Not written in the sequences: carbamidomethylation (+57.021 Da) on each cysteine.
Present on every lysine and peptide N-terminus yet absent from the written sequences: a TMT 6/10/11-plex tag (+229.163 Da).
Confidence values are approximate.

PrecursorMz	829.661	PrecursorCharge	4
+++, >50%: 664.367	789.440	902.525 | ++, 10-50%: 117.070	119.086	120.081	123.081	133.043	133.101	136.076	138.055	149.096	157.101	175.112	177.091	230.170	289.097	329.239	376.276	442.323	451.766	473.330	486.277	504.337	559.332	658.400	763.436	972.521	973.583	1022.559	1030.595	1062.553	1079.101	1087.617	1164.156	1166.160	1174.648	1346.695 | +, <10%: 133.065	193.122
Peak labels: {"376.276": "y1", "504.337": "y2", "664.367": "y3", "763.436": "y4", "1030.595": "y7", "1087.617": "y8", "1174.648": "y9", "1346.695": "y11", "559.332": "b3", "658.400": "b4", "789.440": "b5", "902.525": "b6", "1062.553": "b7", "289.097": "internal CQ", "133.043": "imm(C(cam))", "230.170": "tag ion"}
Best hit: ITDVMICAGASGVSSCMGDSGGPLVCQK (almost certain)
Modifications: only the fixed ones; Monoisotopic mass: 3314.5843 Da; Intensity explained: 63%; Backbone bonds with an ion: 13 of 27; Protein's organism: Mus musculus; Neutral mass: 3314.615 Da; Order taken from the database: I1-D3, A8-M17, G18-D19, G22-L24

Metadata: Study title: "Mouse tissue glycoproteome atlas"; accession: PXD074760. Organism(s): Mus musculus. RIPA lysis, acetone precipitation, reduction/alkylation, trypsin digestion, TMT11plex labelling per tissue (5 male, 5 female, pooled reference), ZIC-HILIC glycopeptide enrichment; nanoLC on Aurora column, Orbitrap Exploris 240, positive DDA, stepped HCD for glycopeptides. Sample conditions: strain: C57BL/6N; material: small intestine; extract: glycopeptide enriched (ZIC-HILIC); sex: 5 male and 5 female mice plus pooled reference in one TMT set. The peptides come from proteins digested with trypsin. The peptide ions were fragmented by HCD; the mass spectrometer was Orbitrap Exploris 240.